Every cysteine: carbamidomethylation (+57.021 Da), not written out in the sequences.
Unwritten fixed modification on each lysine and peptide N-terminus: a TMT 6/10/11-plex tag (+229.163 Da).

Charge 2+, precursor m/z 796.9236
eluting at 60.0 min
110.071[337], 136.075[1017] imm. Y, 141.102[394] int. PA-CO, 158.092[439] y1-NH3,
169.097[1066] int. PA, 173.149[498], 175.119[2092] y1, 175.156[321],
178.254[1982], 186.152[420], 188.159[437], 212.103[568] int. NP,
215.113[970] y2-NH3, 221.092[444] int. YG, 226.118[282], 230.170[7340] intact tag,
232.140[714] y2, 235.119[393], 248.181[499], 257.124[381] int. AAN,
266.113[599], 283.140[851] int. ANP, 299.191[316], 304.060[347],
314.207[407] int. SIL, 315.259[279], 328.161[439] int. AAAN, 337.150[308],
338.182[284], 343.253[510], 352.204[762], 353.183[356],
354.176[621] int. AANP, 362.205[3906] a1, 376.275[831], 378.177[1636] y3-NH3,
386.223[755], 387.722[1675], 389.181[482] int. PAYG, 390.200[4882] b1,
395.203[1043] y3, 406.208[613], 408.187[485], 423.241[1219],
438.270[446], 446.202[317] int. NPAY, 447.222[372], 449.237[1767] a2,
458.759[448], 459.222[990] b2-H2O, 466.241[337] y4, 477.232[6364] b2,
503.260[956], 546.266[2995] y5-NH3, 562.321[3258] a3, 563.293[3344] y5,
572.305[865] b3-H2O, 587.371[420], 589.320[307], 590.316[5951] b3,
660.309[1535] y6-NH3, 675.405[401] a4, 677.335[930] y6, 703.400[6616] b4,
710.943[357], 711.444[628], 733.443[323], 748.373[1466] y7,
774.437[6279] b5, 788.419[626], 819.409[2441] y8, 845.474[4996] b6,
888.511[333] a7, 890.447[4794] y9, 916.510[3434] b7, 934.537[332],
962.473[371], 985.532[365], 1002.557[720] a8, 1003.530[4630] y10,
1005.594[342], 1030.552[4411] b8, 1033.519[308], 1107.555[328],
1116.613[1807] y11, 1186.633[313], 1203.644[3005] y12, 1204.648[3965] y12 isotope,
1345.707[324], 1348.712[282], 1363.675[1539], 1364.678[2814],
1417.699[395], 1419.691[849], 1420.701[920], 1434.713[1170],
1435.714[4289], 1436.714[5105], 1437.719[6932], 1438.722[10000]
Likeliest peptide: CSILAAANPAYGR [secure]
PTMs: only the fixed ones
Intensity explained: 66%
Bond coverage: 12 of 12

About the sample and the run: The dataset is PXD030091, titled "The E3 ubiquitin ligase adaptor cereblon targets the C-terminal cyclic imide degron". Organisms in this study: Homo sapiens and Bos taurus. Digestion was done with trypsin. Which instrument and fragmentation? Orbitrap Fusion Lumos and HCD.